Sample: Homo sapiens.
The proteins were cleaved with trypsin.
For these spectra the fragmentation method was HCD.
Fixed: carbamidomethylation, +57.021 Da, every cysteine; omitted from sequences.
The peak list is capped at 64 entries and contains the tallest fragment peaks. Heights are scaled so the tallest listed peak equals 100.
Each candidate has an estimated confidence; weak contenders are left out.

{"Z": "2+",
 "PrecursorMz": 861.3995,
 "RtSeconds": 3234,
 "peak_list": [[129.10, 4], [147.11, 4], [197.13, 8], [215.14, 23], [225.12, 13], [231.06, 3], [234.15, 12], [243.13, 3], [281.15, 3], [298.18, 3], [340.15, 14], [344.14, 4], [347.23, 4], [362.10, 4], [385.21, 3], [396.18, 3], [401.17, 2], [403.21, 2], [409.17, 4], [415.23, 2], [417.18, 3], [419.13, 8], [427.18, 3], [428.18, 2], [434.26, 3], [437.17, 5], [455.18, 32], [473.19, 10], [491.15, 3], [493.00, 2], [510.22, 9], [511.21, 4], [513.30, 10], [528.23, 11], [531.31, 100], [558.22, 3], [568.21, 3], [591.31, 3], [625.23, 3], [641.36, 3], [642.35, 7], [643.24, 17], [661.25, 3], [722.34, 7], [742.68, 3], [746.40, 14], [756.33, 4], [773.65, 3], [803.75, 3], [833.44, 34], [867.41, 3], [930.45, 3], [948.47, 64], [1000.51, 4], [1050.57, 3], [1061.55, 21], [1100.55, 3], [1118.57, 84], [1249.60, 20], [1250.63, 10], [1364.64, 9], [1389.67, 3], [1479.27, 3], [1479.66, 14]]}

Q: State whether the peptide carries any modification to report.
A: Negative.

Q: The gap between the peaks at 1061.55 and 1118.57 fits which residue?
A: With a residue mass of 57.02, glycine (G) matches the gap of 57.02.

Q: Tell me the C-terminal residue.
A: Lysine, symbol K.

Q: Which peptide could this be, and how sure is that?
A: ELDDMGLDSSQPSLSK
ID confidence: very high
Not ruled out: -

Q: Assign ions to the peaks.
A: y1-H2O (129.10), y1 (147.11), a2 (215.14), b2-H2O (225.12), int(DD) (231.06), y2 (234.15), b2 (243.13), int(PSL) (298.18), b3-H2O (340.15), int(LDD) (344.14), y3 (347.23), int(DDM) (362.10), int(PSLS) (385.21), int(DMGL) (417.18), int(DDMG) (419.13), y4 (434.26), b4-H2O (455.18), b4 (473.19), y5-H2O (513.30), y5 (531.31), y6-H2O (641.36), y6-NH3 (642.35), b6-H2O (643.24), b6 (661.25), y7 (746.40), b7-H2O (756.33), y8 (833.44), y9-H2O (930.45), y9 (948.47), y10 (1061.55), y11 (1118.57), y12 (1249.60), y13 (1364.64), y14 (1479.66)

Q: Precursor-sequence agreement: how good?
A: The computed m/z is 861.3985; the error is therefore +1.1 ppm.

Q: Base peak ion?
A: The annotation at m/z 531.31 is y5, which stands for the last 5 residues (PSLSK), charge 1+.

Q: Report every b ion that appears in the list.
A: b2, b4 and b6.

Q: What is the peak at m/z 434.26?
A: At m/z 434.26: y4, corresponding to the last 4 residues (SLSK), charge 1+.